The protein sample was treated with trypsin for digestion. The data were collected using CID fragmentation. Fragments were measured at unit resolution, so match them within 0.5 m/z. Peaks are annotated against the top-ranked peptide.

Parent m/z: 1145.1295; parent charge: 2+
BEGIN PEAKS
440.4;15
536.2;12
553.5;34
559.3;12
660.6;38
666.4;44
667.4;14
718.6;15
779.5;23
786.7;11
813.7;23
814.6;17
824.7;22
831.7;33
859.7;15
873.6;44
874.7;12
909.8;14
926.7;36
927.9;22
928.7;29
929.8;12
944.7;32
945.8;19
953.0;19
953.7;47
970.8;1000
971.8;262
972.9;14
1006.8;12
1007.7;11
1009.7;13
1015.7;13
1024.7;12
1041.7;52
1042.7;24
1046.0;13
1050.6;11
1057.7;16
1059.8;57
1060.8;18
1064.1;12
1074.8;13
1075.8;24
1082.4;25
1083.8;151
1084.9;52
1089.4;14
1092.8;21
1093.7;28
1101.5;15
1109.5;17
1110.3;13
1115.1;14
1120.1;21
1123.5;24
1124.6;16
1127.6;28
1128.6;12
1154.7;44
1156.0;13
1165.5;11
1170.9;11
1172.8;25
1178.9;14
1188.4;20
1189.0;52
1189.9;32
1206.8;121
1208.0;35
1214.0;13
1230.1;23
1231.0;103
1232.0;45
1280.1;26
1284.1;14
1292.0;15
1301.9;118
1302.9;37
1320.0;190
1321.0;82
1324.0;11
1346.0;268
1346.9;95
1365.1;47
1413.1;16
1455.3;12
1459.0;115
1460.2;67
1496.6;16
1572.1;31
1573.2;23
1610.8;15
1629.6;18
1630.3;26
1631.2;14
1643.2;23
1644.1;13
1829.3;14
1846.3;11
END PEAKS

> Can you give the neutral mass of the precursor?
Neutral mass: 2288.244 Da; formula: (m/z − 1.00728) × 2.

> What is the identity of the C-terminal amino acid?
Lysine, K.

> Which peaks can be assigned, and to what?
| m/z | ion |
|---|---|
| 660.6 | y6 |
| 813.7 | b8-H2O |
| 831.7 | b8 |
| 873.6 | y8 |
| 874.7 | y8 isotope |
| 926.7 | b9-H2O |
| 944.7 | b9 |
| 945.8 | b9 isotope |
| 953.7 | y9-NH3 |
| 970.8 | y9 |
| 1041.7 | b10-H2O |
| 1042.7 | b10-H2O isotope |
| 1059.8 | b10 |
| 1060.8 | b10 isotope |
| 1083.8 | y10 |
| 1084.9 | y10 isotope |
| 1206.8 | b11 |
| 1208.0 | b11 isotope |
| 1231.0 | y11 |
| 1232.0 | y11 isotope |
| 1301.9 | b12-H2O |
| 1320.0 | b12 |
| 1321.0 | b12 isotope |
| 1346.0 | y12 |
| 1346.9 | y12 isotope |
| 1459.0 | y13 |
| 1460.2 | y13 isotope |
| 1572.1 | y14 |
| 1573.2 | y14 isotope |
| 1643.2 | y15 |
| 1644.1 | y15 isotope |

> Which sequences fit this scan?
LFSIGEALIDFIPNVTNANLK (0.99)

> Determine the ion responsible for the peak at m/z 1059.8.
It is b10 at m/z 1059.8: the first 10 residues (LFSIGEALID), charge 1+.